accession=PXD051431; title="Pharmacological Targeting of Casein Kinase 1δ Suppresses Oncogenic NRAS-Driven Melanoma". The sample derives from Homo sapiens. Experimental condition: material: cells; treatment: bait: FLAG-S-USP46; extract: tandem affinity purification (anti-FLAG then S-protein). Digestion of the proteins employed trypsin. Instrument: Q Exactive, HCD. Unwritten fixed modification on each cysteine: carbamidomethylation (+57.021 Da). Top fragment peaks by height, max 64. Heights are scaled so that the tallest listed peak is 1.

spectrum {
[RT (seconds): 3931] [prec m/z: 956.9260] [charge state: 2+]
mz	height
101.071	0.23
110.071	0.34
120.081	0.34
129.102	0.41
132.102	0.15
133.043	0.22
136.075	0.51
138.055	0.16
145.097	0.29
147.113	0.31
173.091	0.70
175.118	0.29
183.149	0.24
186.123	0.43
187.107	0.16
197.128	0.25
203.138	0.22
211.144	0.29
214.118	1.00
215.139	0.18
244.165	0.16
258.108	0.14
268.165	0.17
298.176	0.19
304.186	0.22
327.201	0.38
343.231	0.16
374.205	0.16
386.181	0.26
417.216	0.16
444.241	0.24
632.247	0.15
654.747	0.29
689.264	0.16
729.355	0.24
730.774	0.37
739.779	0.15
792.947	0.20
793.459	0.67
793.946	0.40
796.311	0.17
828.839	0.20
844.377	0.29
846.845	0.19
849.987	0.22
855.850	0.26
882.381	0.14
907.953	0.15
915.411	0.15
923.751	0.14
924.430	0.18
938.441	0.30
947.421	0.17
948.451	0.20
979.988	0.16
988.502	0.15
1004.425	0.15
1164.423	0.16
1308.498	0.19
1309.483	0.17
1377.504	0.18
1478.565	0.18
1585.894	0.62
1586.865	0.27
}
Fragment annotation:
imm H	110.071
imm F	120.081
y1+	132.102
imm C(cam)	133.043
y2+	203.138
y3+	304.186
b3+	386.181
b11++	654.747
b12-H2O++	689.264
b6+	729.355
b13-H2O++	739.779
b7+	844.377
b15-H2O++	846.845
b15++	855.850
b16-H2O++	882.381
b8+	1004.425
b9+	1164.423
b11+	1308.498
b12-H2O+	1377.504
b13-H2O+	1478.565
Suggested sequence: TFHETLDCCGSSTLTAL
How sure: very strong, 99%
Modifications: only the fixed ones
Formula: C79H125N21O30S2
Calculated mass: 1911.8343 Da
Error: +1.7 ppm
Explained intensity: 26%
Bond coverage: 9 of 16
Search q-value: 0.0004
Source protein: CD81 antigen (CD81, P60033)
Cleavage: one end was not made by the enzyme
Stretches of unproven order: T1-H3, E4-L6, G10-S11, S12-L14